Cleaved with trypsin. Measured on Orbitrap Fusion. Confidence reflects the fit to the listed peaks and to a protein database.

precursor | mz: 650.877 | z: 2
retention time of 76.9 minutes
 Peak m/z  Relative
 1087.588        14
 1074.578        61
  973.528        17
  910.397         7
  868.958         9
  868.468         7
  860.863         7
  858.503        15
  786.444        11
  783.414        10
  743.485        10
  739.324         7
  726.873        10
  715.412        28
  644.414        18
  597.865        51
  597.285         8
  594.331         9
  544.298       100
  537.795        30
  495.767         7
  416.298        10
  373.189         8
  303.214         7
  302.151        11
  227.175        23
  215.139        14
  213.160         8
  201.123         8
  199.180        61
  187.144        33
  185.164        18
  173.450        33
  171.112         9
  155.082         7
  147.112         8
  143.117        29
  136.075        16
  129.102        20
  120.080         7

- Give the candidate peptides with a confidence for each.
  LITDDVVEIRK
Posterior probability: 99%

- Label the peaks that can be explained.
  129.102 → y1-H2O
147.112 → y1
199.180 → a2
227.175 → b2
303.214 → y2
416.298 → y3
537.795 → y9^2+
594.331 → y10^2+
644.414 → y5
743.485 → y6
858.503 → y7
973.528 → y8
1074.578 → y9